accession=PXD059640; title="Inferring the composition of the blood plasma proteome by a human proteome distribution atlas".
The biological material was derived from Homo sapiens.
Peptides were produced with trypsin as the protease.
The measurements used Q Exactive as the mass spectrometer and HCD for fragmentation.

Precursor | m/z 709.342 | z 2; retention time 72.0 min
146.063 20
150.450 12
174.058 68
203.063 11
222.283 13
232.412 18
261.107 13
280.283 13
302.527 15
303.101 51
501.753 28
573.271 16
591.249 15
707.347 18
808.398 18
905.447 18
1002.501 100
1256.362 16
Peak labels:
- 707.347: y6
- 808.398: y7
- 905.447: y8
- 1002.501: y9
- 501.753: y9^2
- 174.058: b1
- 303.101: b2
- 146.063: a1
- 573.271: internal PPTNY
Shortlist:
1. [Acetyl]-MEIPPTNYPASR [confident]
Formula: C62H96N16O20S; Backbone bonds with an ion: 6 of 11; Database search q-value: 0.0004; From protein: Latexin (LXN, Q9BS40); Order not fixed by the main ion series: N7-R12